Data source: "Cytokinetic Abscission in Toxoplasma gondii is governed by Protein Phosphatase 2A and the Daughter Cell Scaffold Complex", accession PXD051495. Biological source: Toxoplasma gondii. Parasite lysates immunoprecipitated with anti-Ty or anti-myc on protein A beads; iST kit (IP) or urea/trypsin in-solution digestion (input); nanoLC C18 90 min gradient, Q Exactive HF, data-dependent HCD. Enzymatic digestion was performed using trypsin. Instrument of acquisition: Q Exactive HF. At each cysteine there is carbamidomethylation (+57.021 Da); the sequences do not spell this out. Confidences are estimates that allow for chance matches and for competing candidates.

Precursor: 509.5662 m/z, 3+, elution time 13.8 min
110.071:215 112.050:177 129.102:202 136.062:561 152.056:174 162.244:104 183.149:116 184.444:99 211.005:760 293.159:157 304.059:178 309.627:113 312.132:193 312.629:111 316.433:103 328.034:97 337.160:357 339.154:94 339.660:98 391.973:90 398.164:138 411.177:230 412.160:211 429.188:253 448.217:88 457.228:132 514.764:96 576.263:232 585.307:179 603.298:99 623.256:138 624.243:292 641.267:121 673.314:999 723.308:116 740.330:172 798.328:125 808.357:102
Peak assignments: 673.314: y6, 337.160: y6^2+, 624.243: b5-17, 429.188: b3, 576.263: y5, 411.177: b3-18, 110.071: imm. H, 412.160: b3-17, 129.102: y1-18, 312.132: b5-18^2+, 740.330: b6, 398.164: PGNE internal, 623.256: b5-18, 641.267: b5, 723.308: b6-17
First choice: QYHPDVNPGNEEK
Estimated confidence: fairly confident, 90%
Other candidates: none in contention
Mods: none; Elemental formula: C65H95N19O24; Error: -1.9 ppm; Intensity explained: 50%; Backbone bonds with an ion: 5 of 12; Source protein: Thioredoxin domain-containing protein (TGME49_204480, S8F2N8); Taxon: Toxoplasma gondii; Order taken from the database: Q1-H3, P4-D5, G9-K13